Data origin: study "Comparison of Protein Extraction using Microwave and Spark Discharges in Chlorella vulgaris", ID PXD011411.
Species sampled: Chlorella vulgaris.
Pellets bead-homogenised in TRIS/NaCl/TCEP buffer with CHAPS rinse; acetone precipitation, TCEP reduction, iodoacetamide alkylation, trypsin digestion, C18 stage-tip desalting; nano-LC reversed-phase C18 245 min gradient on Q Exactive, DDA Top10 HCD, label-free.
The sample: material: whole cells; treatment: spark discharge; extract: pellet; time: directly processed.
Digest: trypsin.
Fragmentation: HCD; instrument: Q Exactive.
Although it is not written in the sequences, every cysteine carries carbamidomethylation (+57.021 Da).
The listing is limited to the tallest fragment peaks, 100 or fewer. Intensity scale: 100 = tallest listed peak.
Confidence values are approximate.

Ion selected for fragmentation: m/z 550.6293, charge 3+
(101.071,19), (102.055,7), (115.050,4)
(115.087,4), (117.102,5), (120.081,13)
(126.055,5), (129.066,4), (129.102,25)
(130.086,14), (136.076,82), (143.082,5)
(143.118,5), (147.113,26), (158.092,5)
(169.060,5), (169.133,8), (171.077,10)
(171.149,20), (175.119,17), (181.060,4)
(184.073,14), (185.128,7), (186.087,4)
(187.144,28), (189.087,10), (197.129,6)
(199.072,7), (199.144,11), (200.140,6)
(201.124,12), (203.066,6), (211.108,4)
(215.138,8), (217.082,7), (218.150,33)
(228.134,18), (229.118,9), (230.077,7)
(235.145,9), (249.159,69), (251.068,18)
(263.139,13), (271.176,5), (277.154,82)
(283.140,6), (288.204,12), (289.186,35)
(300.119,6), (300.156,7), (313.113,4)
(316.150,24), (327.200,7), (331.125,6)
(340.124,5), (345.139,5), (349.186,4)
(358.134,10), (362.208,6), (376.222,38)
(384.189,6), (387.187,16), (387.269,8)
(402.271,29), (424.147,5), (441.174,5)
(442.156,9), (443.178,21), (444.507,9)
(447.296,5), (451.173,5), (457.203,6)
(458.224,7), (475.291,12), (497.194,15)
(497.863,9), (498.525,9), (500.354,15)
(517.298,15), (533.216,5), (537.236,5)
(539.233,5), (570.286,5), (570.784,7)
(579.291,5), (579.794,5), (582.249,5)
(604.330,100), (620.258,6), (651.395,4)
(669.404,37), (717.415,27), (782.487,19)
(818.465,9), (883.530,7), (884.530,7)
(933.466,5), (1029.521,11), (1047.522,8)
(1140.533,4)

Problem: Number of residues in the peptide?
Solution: Residue count: 16.

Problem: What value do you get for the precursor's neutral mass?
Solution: The m/z less the proton mass (1.00728), all multiplied by 3, is 1648.866 Da.

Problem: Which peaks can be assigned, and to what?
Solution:
147.113  y1 +K
218.150  y2 +A
289.186  y3 +A
402.271  y4 +I
517.298  y5 +D
604.330  y6 +S
717.415  y7 +L
818.465  y8 +T
1047.522  y11 +GGD
277.154  b2 +IY
376.222  b3 +V
475.291  b4 +V
933.466  b9
129.102  y1-H2O
130.086  y1-NH3
200.140  y2-H2O
201.124  y2-NH3
271.176  y3-H2O
579.291  y12-H2O++
1029.521  b10-NH3
249.159  a2
447.296  a4
115.050  internal GG
115.087  internal AA-CO
143.082  internal AA
158.092  internal QG-CO
171.149  internal VV-CO
185.128  internal IA
186.087  internal QG
187.144  internal TL-CO
189.087  internal DT-CO
197.129  internal TL-H2O
199.072  internal DT-H2O
199.144  internal VV
203.066  internal SD
215.138  internal TL
217.082  internal DT
228.134  internal VQ
229.118  internal DI
230.077  internal GGD
235.145  internal YV-CO
263.139  internal YV
300.156  internal DIA
316.150  internal LSD
327.200  internal VVQ
331.125  internal GGDT
358.134  internal QGGD
362.208  internal YVV
387.187  internal GDTL
101.071  imm(Q)
136.076  imm(Y)
579.794  y12-H2O++ M+1

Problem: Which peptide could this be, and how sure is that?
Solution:
1. IYVVQGGDTLSDIAAK 99%

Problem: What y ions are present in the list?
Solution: y1, y2, y3, y4, y5, y6, y7, y8 and y11.

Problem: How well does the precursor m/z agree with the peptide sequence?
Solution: Error in ppm: -0.7 (calculated m/z 550.6297).

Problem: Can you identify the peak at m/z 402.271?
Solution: m/z 402.271 is labelled y4, which refers to the last 4 residues (IAAK), charge 1+.